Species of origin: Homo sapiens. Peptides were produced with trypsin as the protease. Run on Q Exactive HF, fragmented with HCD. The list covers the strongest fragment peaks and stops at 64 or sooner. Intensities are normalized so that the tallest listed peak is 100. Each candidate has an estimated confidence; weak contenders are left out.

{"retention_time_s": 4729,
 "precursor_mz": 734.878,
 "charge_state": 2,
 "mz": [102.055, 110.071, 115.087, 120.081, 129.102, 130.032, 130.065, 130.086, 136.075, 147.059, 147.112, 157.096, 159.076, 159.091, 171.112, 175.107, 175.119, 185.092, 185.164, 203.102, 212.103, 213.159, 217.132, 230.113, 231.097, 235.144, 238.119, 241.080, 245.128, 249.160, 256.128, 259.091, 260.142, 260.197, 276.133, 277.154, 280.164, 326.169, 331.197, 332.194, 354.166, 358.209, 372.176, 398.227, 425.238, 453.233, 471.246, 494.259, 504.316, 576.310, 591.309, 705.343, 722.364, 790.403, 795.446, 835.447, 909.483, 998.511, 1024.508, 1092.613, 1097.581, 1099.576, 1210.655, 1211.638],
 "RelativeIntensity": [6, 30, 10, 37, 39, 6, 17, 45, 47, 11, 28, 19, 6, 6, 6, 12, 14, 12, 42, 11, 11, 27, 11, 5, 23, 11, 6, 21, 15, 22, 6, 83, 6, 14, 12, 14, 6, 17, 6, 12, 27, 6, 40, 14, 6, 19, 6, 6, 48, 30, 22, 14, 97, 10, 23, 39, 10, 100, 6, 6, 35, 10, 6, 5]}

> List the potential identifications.
1. EEIVYLPC(+71.04)IYR (prob. 99%)

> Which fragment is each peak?
102.055  a1
136.075  Y immonium
175.119  y1
185.164  int(IV-CO)
213.159  int(IV)
231.097  a2
241.080  b2-H2O
249.160  int(YL-CO)
259.091  b2
277.154  int(YL)
354.166  b3-H2O
372.176  b3
453.233  b4-H2O
471.246  b4
705.343  y5-NH3
722.364  y5
835.447  y6
998.511  y7
1097.581  y8
1210.655  y9

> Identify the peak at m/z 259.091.
That peak, m/z 259.091, is b2: the first 2 residues (EE), charge 1+.

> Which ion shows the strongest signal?
That's y7 at m/z 998.511, in other words the last 7 residues (YLPCIYR), charge 1+.